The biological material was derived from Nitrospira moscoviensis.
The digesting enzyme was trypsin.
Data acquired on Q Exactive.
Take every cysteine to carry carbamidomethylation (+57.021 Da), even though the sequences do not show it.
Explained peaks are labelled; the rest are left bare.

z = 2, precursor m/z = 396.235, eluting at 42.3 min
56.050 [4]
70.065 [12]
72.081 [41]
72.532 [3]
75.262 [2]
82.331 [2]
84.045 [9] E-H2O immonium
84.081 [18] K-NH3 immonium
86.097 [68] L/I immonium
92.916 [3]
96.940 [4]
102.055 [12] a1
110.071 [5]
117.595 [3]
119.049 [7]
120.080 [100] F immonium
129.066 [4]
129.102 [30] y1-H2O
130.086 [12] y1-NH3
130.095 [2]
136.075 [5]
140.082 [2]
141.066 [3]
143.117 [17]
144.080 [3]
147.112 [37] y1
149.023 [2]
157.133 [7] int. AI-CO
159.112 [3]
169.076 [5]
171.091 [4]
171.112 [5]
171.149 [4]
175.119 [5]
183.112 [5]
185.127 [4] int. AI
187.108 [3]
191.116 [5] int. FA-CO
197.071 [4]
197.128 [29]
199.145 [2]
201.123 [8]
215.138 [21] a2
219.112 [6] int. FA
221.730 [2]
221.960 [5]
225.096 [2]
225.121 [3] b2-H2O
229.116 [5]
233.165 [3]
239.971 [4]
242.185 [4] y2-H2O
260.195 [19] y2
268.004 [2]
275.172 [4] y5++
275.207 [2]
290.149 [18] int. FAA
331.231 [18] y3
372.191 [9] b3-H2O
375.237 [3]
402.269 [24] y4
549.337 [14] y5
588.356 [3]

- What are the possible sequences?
  ELFAAIK [almost certain, 99%]

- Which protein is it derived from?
  RNA polymerase sigma factor (rpoD, A0A0K2G796), residues 425 to 431.

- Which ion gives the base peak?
  m/z: 120.080 | Ion: F immonium | Description: the immonium ion of phenylalanine

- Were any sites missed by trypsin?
  The peptide contains none.

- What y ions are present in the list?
  y1, y2, y3, y4 and y5.